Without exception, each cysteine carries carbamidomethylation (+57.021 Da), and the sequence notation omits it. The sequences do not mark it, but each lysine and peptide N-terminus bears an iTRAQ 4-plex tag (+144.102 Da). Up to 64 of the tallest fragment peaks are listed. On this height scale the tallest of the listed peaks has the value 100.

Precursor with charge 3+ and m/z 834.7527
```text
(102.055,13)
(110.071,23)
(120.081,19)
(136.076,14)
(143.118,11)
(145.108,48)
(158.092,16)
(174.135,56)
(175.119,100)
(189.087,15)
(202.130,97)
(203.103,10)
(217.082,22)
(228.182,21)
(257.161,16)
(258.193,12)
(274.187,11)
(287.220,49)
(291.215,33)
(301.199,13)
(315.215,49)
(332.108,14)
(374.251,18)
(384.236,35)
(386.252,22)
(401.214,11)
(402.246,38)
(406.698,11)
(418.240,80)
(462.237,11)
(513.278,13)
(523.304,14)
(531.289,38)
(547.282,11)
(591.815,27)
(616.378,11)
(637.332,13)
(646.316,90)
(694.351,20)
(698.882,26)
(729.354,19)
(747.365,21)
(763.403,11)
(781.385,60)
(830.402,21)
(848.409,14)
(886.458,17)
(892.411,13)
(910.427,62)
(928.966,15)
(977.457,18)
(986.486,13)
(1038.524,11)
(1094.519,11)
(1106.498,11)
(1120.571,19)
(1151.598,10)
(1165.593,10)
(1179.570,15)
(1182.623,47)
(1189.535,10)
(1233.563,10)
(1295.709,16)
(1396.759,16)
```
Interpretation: GLSEDTTEETLKESFEGSVR
Match probability: 0.99
PTMs: only the fixed ones
Elemental formula: C100[13C]6H172N26[15N]2O41
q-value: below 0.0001
Protein match: Nucleolin (Ncl, P09405)
Protein positions: 575-594
Organism: Mus musculus
Observed mass: 2501.236 Da
Residues whose order the peaks leave open: G17-S18
Matched peaks: 102.055 [Imm-E], 120.081 [Imm-F], 145.108 [tag ion], 158.092 [y1-NH3], 174.135 [a1], 175.119 [y1], 189.087 [internal SE-CO], 202.130 [b1], 203.103 [internal TT], 217.082 [internal SE], 257.161 [y2-NH3], 274.187 [y2], 287.220 [a2], 315.215 [b2], 332.108 [internal SED], 374.251 [a3], 384.236 [b3-H2O], 401.214 [y4-NH3], 402.246 [b3], 418.240 [y4], 513.278 [b4-H2O], 531.289 [b4], 547.282 [y5], 591.815 [y9^2+], 616.378 [internal ETLK], 646.316 [b5], 694.351 [y6], 698.882 [y11^2+], 729.354 [b6-H2O], 747.365 [b6], 763.403 [y12^2+], 781.385 [y7], 830.402 [b7-H2O], 848.409 [b7], 892.411 [y8-H2O], 910.427 [y8], 928.966 [y15^2+], 977.457 [b8], 986.486 [y16^2+], 1094.519 [y18^2+], 1106.498 [b9], 1165.593 [y9-NH3], 1182.623 [y9], 1189.535 [b10-H2O], 1295.709 [y10], 1396.759 [y11]

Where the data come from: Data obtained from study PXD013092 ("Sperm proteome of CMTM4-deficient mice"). The sample was sourced from Mus musculus. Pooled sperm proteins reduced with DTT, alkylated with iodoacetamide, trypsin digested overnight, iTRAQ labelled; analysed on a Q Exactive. Conditions of this sample: material: sperm; itraq mix: Cmtm4 knockout and wild type. Proteolytic enzyme: trypsin. Spectrometer: Q Exactive.